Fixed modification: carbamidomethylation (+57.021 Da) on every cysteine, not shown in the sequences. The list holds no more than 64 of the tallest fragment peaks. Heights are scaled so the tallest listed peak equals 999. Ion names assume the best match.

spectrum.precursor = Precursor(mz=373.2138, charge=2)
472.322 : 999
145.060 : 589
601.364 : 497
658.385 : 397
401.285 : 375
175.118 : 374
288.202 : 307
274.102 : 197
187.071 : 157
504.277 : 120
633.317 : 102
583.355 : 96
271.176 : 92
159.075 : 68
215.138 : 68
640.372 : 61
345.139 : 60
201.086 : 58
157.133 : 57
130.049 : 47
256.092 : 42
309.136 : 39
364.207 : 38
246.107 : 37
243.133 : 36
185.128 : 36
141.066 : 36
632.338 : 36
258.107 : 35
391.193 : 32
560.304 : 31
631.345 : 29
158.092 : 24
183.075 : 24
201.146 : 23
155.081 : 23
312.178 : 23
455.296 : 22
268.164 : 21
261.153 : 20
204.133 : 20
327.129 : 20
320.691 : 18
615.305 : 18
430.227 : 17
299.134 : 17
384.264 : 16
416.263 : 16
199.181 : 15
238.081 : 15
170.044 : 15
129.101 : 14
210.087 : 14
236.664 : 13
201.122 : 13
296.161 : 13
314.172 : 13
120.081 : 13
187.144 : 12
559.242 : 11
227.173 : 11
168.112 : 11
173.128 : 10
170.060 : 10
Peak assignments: y1 = 175.118, y2 = 288.202, y3 = 401.285, y4 = 472.322, y4(2+) = 236.664, y5 = 601.364, y6 = 658.385, b2 = 145.060, b3 = 274.102, b4 = 345.139, y1-17 = 158.092, y2-17 = 271.176, y4-17 = 455.296, y5-18 = 583.355, y6-18 = 640.372, y6-18(2+) = 320.691, b3-18 = 256.092, b4-18 = 327.129, a3 = 246.107, precursor-18(2+) = 364.207, AI-28 internal = 157.133, GE-28 internal = 159.075, EA-18 internal = 183.075, AI internal = 185.128, GE internal = 187.071, II-28 internal = 199.181, EA internal = 201.086, II internal = 227.173, GEA internal = 258.107, EAI-18 internal = 296.161, EAI internal = 314.172
Best hit: SGEAIIR, high, 99%
Theoretical neutral mass: 744.4130 Da
Precursor mass error: +0.1 ppm
Matched intensity: 84%
Bond coverage: 6 of 6
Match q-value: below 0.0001
Stretches of unproven order: none

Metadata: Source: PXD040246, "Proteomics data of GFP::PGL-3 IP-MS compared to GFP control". Organism: Caenorhabditis elegans. Conditions of this sample: material: embryos; treatment: heat stress (26 °C); extract: GFP-Trap immunoprecipitation. Cleaved with trypsin. MS/MS on Orbitrap Exploris 480, fragmentation by HCD.